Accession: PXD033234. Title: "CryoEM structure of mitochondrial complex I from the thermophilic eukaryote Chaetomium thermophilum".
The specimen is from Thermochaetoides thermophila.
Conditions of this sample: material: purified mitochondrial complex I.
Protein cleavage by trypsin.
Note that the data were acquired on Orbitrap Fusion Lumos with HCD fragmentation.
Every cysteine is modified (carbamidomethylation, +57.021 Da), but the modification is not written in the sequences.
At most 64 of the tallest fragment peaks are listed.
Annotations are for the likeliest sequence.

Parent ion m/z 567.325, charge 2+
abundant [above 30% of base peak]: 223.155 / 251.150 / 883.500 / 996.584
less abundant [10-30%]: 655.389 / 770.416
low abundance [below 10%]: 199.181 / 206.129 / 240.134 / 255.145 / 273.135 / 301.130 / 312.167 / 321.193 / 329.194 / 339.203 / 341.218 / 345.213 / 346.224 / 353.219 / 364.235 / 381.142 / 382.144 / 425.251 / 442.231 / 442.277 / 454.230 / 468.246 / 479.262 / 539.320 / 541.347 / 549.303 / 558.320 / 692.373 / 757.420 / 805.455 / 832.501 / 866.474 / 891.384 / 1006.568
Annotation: 223.155 a(2), 251.150 b(2), 255.145 y(2)-NH3, 312.167 y(3)-NH3, 329.194 y(3), 346.224 b(3)-H2O, 364.235 b(3), 425.251 y(4)-NH3, 442.231 int(IDNV), 442.277 y(4), 479.262 b(4), 541.347 y(5), 558.320 parent-H2O(2+), 655.389 y(6), 692.373 b(6), 770.416 y(7), 805.455 b(7), 866.474 y(8)-NH3, 883.500 y(8), 996.584 y(9)
Top candidate: HIIDNVLGPR (firm, 99%)
Modifications: none; Monoisotopic mass: 1132.6353 Da; Share of listed intensity explained: 89%; Bond coverage: 7 of 9; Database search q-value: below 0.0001; Observed mass: 1132.635 Da